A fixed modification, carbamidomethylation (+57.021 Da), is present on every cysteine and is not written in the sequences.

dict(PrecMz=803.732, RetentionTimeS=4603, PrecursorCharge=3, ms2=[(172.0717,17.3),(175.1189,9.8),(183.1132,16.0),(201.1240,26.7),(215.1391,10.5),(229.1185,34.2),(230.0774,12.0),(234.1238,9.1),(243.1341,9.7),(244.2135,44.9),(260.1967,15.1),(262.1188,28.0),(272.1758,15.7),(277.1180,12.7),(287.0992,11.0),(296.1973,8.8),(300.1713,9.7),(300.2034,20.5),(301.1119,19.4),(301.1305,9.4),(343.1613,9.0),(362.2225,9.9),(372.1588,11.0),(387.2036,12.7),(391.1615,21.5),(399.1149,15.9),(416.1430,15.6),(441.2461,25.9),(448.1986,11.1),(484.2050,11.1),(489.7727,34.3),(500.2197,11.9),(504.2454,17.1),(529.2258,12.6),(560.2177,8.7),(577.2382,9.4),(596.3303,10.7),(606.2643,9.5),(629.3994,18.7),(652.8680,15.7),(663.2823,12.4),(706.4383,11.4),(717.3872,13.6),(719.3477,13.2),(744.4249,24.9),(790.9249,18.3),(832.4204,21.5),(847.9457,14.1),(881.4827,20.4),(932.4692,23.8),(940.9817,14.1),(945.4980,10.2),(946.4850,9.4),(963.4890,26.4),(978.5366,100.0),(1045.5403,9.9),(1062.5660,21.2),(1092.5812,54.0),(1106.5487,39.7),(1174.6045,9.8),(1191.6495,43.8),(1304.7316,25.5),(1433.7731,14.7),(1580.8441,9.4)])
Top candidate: IDNGEWNFEIVNPHDAANLIK (0.99)
Modifications: none
Matched intensity: 67%
Bonds covered: 14 of 20
Species: Entamoeba histolytica
Residues whose order the peaks leave open: I1-D2, G4-E5, A16-L19, I20-K21
Peak labels: internal NG 172.0717 | a2 201.1240 | internal EI-CO 215.1391 | b2 229.1185 | internal DN 230.0774 | internal NF-CO 234.1238 | internal EI 243.1341 | y2 260.1967 | internal NF 262.1188 | internal FE 277.1180 | internal DNG 287.0992 | internal NGE 301.1119 | internal WN 301.1305 | b3 343.1613 | internal NFE 391.1615 | internal DNGE 416.1430 | y8^2 441.2461 | internal WNF 448.1986 | y9^2 489.7727 | internal NFEI 504.2454 | b5 529.2258 | internal EWNF 577.2382 | y11^2 596.3303 | internal PHDAAN 606.2643 | y6 629.3994 | y12^2 652.8680 | y13^2 717.3872 | y7 744.4249 | y14^2 790.9249 | y15^2 847.9457 | y8 881.4827 | y16-NH3^2 932.4692 | y16^2 940.9817 | y9 978.5366 | y10 1092.5812 | y11 1191.6495 | y12 1304.7316 | y13 1433.7731 | y14 1580.8441

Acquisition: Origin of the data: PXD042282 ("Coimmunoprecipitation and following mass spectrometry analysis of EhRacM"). The sample was sourced from Entamoeba histolytica HM-1:IMSS. Sample details: strain: HM-1:IMSS; material: trophozoites; genotype: HA-EhRacM overexpression; treatment: DSP crosslinking; medium: BIS medium; extract: anti-HA co-immunoprecipitation eluate. Proteins were proteolysed with trypsin. For these measurements the instrument was Orbitrap Fusion Lumos.